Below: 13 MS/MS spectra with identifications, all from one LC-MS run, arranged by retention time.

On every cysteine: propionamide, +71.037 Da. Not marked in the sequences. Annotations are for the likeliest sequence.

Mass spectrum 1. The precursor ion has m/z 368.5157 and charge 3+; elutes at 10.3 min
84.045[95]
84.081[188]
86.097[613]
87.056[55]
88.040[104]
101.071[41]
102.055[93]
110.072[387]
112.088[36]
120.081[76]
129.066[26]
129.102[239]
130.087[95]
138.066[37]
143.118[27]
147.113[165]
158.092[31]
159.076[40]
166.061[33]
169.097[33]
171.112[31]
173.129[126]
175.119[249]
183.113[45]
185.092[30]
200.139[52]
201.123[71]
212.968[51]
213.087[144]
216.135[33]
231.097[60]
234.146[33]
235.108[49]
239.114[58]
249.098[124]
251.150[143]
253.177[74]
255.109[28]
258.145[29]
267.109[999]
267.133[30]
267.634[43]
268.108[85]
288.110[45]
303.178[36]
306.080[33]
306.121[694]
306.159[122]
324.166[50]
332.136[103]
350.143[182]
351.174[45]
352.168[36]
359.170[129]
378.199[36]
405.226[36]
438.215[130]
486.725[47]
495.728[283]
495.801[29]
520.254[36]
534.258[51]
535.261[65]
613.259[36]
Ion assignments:
m/z 84.045: imm(E-H2O)
m/z 84.081: imm(K-NH3)
m/z 86.097: imm(L/I)
m/z 88.040: imm(D)
m/z 102.055: imm(E)
m/z 112.088: imm(R-NH3)
m/z 129.102: y1-H2O
m/z 130.087: y1-NH3
m/z 147.113: y1
m/z 201.123: a2
m/z 216.135: y2-H2O
m/z 234.146: y2
m/z 306.159: b5^2+
m/z 378.199: y4
m/z 438.215: y8^2+
m/z 486.725: y9-H2O^2+
m/z 495.728: y9^2+
Candidates, best first:
- LDRPEDGSSK [secure]
Formula: C44H74N14O19
Share of listed intensity explained: 33%

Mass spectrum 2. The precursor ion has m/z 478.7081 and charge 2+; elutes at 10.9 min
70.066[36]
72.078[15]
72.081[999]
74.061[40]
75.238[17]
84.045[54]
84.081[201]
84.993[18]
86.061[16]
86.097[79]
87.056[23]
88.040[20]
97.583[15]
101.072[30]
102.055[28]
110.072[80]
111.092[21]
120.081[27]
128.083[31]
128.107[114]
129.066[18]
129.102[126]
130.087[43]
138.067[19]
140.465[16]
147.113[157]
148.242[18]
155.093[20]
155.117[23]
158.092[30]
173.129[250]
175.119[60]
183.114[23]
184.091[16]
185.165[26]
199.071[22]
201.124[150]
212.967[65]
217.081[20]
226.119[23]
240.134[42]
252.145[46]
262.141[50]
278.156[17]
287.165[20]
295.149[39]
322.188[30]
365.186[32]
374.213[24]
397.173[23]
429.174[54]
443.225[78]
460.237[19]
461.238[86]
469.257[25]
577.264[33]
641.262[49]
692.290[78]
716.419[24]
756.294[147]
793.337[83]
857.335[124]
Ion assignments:
m/z 72.081: imm(V)
m/z 74.061: imm(T)
m/z 84.045: imm(E-H2O)
m/z 84.081: imm(K-NH3)
m/z 88.040: imm(D)
m/z 102.055: imm(E)
m/z 129.102: y1-H2O
m/z 130.087: y1-NH3
m/z 147.113: y1
m/z 173.129: a2
m/z 183.114: b2-H2O
m/z 199.071: internal-TD-H2O
m/z 201.124: b2
m/z 217.081: internal-TD
m/z 278.156: y2
m/z 365.186: y3
m/z 397.173: y7-CH4SO^2+
m/z 429.174: y7^2+
m/z 577.264: y5-CH4SO
m/z 641.262: y5
m/z 692.290: y6-CH4SO
m/z 756.294: y6
m/z 793.337: y7-CH4SO
m/z 857.335: y7
Candidates, best first:
- VTDM[+15.9949]ESMK [secure]
Formula: C37H65N9O16S2
Share of listed intensity explained: 67%

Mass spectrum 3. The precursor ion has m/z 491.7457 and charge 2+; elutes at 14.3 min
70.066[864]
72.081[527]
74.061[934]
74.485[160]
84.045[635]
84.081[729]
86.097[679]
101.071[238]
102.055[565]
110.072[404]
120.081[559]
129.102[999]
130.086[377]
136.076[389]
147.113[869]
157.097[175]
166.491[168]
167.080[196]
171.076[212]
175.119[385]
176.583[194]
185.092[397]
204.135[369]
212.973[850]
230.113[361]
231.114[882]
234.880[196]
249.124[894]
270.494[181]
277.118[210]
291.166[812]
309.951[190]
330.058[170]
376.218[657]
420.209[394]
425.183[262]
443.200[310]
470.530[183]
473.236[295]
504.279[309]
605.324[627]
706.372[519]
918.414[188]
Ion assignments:
m/z 74.061: imm(T)
m/z 84.045: imm(E-H2O)
m/z 84.081: imm(K-NH3)
m/z 101.071: imm(Q)
m/z 102.055: a1
m/z 120.081: imm(F)
m/z 129.102: y1-H2O
m/z 130.086: y1-NH3
m/z 147.113: y1
m/z 249.124: a2
m/z 277.118: b2
m/z 376.218: y3
m/z 504.279: y4
m/z 605.324: y5
m/z 706.372: y6
Candidates, best first:
- EFTTQTQK [secure]
Formula: C42H67N11O16
Share of listed intensity explained: 47%

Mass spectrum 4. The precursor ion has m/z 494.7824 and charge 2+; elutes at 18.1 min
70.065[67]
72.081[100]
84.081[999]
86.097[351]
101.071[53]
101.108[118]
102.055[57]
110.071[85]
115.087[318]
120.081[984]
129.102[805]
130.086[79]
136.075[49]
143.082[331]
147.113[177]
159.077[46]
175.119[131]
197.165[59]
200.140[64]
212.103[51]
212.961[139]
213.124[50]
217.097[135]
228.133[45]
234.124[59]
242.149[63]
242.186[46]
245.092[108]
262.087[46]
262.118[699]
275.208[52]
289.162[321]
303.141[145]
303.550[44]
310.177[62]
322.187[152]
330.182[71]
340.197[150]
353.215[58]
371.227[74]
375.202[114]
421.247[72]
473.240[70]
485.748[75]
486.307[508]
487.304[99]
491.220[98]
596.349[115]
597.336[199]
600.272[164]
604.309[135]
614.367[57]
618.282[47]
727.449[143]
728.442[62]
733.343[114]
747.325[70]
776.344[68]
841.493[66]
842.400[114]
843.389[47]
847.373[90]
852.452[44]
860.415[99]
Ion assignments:
m/z 70.065: imm(P)
m/z 84.081: imm(K-NH3)
m/z 86.097: imm(L/I)
m/z 101.071: imm(Q)
m/z 101.108: imm(K)
m/z 120.081: imm(F)
m/z 129.102: y1-H2O
m/z 130.086: y1-NH3
m/z 147.113: y1
m/z 234.124: a2
m/z 245.092: b2-NH3
m/z 262.118: b2
m/z 275.208: y2
m/z 340.197: internal-PNK
m/z 375.202: b3
m/z 421.247: y7^2+
m/z 486.307: y4
m/z 597.336: y5-NH3
m/z 614.367: y5
m/z 727.449: y6
m/z 841.493: y7
Candidates, best first:
- FNIQPNKK [secure]
Formula: C45H73N13O12
Share of listed intensity explained: 58%

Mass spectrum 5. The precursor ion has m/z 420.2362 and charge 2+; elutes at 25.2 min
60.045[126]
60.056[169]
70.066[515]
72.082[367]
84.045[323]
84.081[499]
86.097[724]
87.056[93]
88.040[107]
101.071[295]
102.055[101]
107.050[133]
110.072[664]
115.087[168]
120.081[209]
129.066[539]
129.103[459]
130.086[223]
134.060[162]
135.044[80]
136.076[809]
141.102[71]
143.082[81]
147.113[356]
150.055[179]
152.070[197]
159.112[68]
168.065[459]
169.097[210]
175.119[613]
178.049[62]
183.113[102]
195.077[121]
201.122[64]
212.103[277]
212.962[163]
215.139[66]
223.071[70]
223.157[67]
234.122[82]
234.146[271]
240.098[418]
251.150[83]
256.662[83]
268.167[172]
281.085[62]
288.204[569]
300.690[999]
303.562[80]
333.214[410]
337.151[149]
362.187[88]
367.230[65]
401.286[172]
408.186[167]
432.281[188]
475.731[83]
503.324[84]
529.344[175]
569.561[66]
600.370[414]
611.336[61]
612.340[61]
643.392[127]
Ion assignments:
m/z 60.045: imm(S)
m/z 70.066: imm(P)
m/z 72.082: imm(V)
m/z 84.045: a1
m/z 84.081: imm(K-NH3)
m/z 101.071: imm(Q)
m/z 129.103: y1-H2O
m/z 130.086: y1-NH3
m/z 147.113: y1
m/z 212.103: a2
m/z 223.071: b2-NH3
m/z 234.146: y2
m/z 240.098: b2
m/z 268.167: internal-PAV
m/z 300.690: y6^2+
m/z 333.214: y3
m/z 337.151: b3
m/z 408.186: b4
m/z 432.281: y4
m/z 503.324: y5
m/z 600.370: y6
Candidates, best first:
- [-17.0265]-QQPAVVSK [secure]
Formula: C37H62N10O12
Share of listed intensity explained: 45%

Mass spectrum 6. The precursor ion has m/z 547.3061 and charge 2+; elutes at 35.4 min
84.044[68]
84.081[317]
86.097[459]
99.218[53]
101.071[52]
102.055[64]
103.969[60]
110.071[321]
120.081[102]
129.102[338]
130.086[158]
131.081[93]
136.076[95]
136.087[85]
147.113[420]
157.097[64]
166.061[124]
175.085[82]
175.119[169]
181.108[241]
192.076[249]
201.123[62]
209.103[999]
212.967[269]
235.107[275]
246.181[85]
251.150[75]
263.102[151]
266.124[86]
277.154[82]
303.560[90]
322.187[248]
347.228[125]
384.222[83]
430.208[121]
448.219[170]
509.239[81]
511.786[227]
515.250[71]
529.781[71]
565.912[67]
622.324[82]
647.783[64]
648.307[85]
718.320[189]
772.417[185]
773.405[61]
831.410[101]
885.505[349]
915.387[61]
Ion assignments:
m/z 84.081: imm(K-NH3)
m/z 86.097: imm(L/I)
m/z 110.071: imm(H)
m/z 129.102: y1-H2O
m/z 130.086: y1-NH3
m/z 136.076: imm(Y)
m/z 147.113: y1
m/z 181.108: a2
m/z 201.123: internal-VT
m/z 209.103: b2
m/z 246.181: y2
m/z 251.150: internal-HL
m/z 277.154: internal-LY
m/z 322.187: b3
m/z 347.228: y3
m/z 511.786: y8^2+
m/z 648.307: b5
m/z 772.417: y6
m/z 885.505: y7
Candidates, best first:
- AHLYYVTVK [secure]
Formula: C53H80N12O13
Share of listed intensity explained: 59%

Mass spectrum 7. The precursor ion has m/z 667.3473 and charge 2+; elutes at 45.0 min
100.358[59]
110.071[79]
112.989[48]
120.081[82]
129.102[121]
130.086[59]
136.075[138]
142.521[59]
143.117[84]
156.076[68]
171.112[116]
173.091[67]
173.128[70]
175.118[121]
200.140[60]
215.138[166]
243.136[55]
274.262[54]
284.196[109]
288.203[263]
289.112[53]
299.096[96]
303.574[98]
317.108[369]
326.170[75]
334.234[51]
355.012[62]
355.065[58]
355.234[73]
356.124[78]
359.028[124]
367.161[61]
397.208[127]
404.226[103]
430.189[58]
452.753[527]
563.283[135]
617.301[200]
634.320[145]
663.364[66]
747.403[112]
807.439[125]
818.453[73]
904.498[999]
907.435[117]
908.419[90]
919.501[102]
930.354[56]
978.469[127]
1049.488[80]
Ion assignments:
m/z 110.071: imm(H)
m/z 175.118: y1
m/z 288.203: y2
m/z 289.112: a3
m/z 299.096: b3-H2O
m/z 317.108: b3
m/z 404.226: y7^2+
m/z 430.189: b4
m/z 452.753: y8^2+
m/z 617.301: internal-PPLGHD
m/z 807.439: y7
m/z 904.498: y8
Candidates, best first:
- DSNIPPLGHDLR [probable]
Formula: C57H92N18O19
Share of listed intensity explained: 47%
Probable second peptide in the scan: GILAADESTGSIAK (2+, m/z 666.85): b2 171.112, b3 284.196, b4 355.234, y7 663.364, y9 907.435, y10 978.469

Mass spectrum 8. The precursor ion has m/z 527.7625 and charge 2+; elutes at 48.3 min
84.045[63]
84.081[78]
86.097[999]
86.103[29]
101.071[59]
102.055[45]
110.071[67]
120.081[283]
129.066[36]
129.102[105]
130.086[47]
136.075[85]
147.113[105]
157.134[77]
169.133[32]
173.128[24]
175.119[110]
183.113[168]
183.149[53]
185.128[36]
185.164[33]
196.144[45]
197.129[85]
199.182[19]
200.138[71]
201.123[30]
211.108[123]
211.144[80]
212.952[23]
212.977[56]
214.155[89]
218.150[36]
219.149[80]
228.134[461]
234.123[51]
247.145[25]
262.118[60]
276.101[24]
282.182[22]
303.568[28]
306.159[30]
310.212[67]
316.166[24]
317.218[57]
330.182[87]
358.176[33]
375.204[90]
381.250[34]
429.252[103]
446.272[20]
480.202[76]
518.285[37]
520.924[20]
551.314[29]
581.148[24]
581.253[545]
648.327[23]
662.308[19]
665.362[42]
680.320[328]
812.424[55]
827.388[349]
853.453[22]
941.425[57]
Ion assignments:
m/z 86.097: imm(L/I)
m/z 120.081: imm(F)
m/z 173.128: internal-VT-CO
m/z 175.119: y1
m/z 183.113: internal-VT-H2O
m/z 200.138: a2
m/z 201.123: internal-VT
m/z 211.108: b2-NH3
m/z 219.149: internal-FV-CO
m/z 228.134: b2
m/z 234.123: internal-NF-CO
m/z 247.145: internal-FV
m/z 262.118: internal-NF
m/z 276.101: internal-TC
m/z 306.159: y2
m/z 358.176: b3-NH3
m/z 375.204: b3
m/z 480.202: y3
m/z 581.253: y4
m/z 662.308: y5-H2O
m/z 680.320: y5
m/z 827.388: y6
m/z 941.425: y7
Candidates, best first:
- LNFVTCMR [secure]
Formula: C45H75N13O12S2
Share of listed intensity explained: 66%

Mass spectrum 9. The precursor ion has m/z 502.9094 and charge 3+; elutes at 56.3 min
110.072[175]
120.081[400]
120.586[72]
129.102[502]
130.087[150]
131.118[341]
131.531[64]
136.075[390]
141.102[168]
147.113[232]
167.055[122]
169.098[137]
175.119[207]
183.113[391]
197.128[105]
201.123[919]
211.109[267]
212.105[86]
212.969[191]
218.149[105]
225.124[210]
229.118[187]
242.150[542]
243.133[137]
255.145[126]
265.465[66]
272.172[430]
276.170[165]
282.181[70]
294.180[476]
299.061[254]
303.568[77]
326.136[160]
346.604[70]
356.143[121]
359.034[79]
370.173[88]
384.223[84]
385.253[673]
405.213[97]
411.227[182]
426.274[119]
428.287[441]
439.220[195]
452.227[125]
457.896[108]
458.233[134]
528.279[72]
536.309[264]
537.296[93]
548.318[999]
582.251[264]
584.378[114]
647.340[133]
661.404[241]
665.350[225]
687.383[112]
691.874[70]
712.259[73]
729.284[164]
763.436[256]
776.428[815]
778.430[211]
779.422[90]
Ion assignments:
m/z 120.081: imm(F)
m/z 129.102: y1-H2O
m/z 130.087: y1-NH3
m/z 141.102: a2
m/z 147.113: y1
m/z 169.098: b2
m/z 255.145: a3
m/z 276.170: y2-H2O
m/z 294.180: y2
m/z 370.173: b4
m/z 405.213: y3-H2O
m/z 536.309: y4
m/z 582.251: b6
m/z 647.340: y5-H2O
m/z 665.350: y5
m/z 712.259: b7-NH3
m/z 729.284: b7
m/z 778.430: y6
Candidates, best first:
- APNSPDM[+15.9949]LEIEFK [secure]
Formula: C66H103N15O23S
Share of listed intensity explained: 26%

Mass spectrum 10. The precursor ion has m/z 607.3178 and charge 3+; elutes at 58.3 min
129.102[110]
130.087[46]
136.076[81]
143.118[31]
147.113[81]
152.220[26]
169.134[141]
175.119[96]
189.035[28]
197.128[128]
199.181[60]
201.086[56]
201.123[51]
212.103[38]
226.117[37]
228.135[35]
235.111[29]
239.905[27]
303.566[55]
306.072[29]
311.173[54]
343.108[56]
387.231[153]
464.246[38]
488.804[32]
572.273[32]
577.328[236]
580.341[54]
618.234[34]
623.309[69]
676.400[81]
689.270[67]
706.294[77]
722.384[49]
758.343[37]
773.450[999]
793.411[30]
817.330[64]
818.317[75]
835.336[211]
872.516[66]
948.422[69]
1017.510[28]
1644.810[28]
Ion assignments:
m/z 169.134: internal-VP-CO
m/z 175.119: y1
m/z 197.128: internal-VP
m/z 201.086: internal-AE
m/z 201.123: internal-VT
m/z 343.108: b3-NH3
m/z 387.231: y7^2+
m/z 577.328: y5
m/z 618.234: b5-NH3
m/z 676.400: y6
m/z 689.270: b6-NH3
m/z 706.294: b6
m/z 722.384: y13-NH3^2+
m/z 773.450: y7
m/z 817.330: b7-H2O
m/z 818.317: b7-NH3
m/z 835.336: b7
m/z 872.516: y8
m/z 948.422: b8
Candidates, best first:
- QGCFQAEIVPVTTTVR [probable]
Formula: C79H130N22O25S
Share of listed intensity explained: 71%

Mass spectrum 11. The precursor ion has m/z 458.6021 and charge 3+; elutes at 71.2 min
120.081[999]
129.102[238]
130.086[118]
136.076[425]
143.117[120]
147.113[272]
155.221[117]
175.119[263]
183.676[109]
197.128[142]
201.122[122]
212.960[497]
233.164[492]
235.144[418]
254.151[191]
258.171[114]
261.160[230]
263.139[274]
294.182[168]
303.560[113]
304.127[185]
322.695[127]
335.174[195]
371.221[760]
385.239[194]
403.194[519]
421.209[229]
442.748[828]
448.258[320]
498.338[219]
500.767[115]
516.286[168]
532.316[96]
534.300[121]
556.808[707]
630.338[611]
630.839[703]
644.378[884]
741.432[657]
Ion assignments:
m/z 129.102: y1-H2O
m/z 130.086: y1-NH3
m/z 136.076: imm(Y)
m/z 147.113: y1
m/z 235.144: a2
m/z 263.139: b2
m/z 294.182: internal-VPP
m/z 322.695: y6^2+
m/z 335.174: y3
m/z 371.221: y7^2+
m/z 448.258: y4
m/z 516.286: b5-H2O
m/z 534.300: b5
m/z 644.378: y6
m/z 741.432: y7
Candidates, best first:
- YVISAVPPVLGMK [secure]
Formula: C65H108N14O16S
Share of listed intensity explained: 39%

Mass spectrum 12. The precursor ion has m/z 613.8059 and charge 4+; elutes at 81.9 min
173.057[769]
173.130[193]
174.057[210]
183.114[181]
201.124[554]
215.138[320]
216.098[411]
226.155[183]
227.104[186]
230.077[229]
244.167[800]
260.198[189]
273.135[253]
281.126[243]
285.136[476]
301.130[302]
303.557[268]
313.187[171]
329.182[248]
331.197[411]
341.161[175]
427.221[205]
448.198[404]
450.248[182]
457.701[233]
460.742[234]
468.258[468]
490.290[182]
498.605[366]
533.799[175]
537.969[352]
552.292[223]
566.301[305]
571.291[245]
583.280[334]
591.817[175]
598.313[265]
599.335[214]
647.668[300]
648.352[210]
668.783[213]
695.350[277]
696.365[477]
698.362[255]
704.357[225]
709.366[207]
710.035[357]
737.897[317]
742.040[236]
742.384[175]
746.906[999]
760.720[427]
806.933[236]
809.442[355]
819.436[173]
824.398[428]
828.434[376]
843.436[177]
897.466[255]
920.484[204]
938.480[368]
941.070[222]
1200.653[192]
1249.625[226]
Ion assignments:
m/z 173.057: b2
m/z 215.138: internal-TI
m/z 226.155: y2-H2O
m/z 230.077: b3
m/z 244.167: y2
m/z 273.135: internal-HY-CO
m/z 285.136: internal-FH
m/z 301.130: internal-HY
m/z 313.187: y3-H2O
m/z 331.197: y3
m/z 341.161: internal-GPW
m/z 427.221: internal-PTID
m/z 448.198: internal-FHY
m/z 450.248: y4-H2O
m/z 460.742: y8-H2O^2+
m/z 468.258: y4
m/z 533.799: y9^2+
m/z 583.280: y5
m/z 598.313: y15^3+
m/z 696.365: y6
m/z 709.366: y17^3+
m/z 737.897: y13-H2O^2+
m/z 746.906: y13^2+
m/z 760.720: y19^3+
m/z 809.442: y7
m/z 819.436: y14-H2O^2+
m/z 828.434: y14^2+
m/z 920.484: y8-H2O
m/z 938.480: y8
Candidates, best first:
- GDGPWFHYPTIDKELIDHSPK [secure]
Formula: C114H162N28O33
Share of listed intensity explained: 53%

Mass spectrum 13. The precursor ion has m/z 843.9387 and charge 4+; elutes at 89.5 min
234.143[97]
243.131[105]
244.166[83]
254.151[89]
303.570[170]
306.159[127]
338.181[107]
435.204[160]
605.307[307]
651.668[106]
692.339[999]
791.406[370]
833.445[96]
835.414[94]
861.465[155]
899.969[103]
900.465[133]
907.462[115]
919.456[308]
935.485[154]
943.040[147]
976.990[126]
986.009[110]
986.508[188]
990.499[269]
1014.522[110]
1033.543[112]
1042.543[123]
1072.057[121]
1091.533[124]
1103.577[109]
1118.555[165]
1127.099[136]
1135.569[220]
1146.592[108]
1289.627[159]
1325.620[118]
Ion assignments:
m/z 243.131: internal-EL
m/z 254.151: internal-PGV
m/z 306.159: y2
m/z 435.204: y3
m/z 605.307: y5
m/z 692.339: y6
m/z 791.406: y7
m/z 899.969: b17^2+
m/z 900.465: b17^2+ 13C
m/z 919.456: y8
m/z 935.485: b18^2+
m/z 976.990: b19-H2O^2+
m/z 986.009: b19^2+
m/z 986.508: b19^2+ 13C
m/z 990.499: y9
m/z 1033.543: b20-H2O^2+
m/z 1042.543: b20^2+
m/z 1103.577: y10
m/z 1135.569: b22^2+
m/z 1289.627: y12
Candidates, best first:
- LKDPDPDPNPGVINNVLATIGELAQVSGLEMR [probable]
Formula: C146H242N40O49S
Share of listed intensity explained: 68%

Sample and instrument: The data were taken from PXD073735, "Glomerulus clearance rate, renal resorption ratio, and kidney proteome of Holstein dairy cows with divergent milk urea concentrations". Species sampled: Bos taurus. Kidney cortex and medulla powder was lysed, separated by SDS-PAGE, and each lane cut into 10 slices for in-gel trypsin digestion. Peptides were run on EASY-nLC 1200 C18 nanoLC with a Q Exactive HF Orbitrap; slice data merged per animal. The sample: strain: German Holstein; material: kidney cortex and medulla; medium: total mixed ration, 15% crude protein. The digesting enzyme was trypsin. Run on Q Exactive HF.